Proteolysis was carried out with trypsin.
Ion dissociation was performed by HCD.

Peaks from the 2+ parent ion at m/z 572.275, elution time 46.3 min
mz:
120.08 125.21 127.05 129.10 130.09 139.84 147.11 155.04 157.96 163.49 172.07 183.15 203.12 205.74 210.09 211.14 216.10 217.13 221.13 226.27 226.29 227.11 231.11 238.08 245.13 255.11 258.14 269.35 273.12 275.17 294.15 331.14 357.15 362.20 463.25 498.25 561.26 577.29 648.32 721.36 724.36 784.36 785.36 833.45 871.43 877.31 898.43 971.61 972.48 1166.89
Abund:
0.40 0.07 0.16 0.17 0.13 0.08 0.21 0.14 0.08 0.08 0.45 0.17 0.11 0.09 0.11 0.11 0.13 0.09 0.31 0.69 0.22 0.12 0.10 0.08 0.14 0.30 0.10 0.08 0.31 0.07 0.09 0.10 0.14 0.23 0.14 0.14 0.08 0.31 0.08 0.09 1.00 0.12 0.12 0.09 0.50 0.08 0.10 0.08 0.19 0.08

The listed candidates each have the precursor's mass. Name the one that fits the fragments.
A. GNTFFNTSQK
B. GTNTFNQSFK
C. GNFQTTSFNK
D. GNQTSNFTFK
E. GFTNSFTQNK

The answer is A. Ion matches (b and y): 10 for A, 3 for B, 3 for C, 3 for D and 2 for E.

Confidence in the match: confident
Matched peaks: {"120.08": "imm F", "129.10": "y1-H2O", "130.09": "y1-NH3", "147.11": "y1", "155.04": "b2-NH3", "172.07": "b2", "216.10": "internal NT", "245.13": "a3", "255.11": "b3-H2O", "258.14": "y2-NH3", "273.12": "b3", "275.17": "y2", "362.20": "y3", "463.25": "y4", "577.29": "y5", "724.36": "y6", "871.43": "y7", "972.48": "y8"}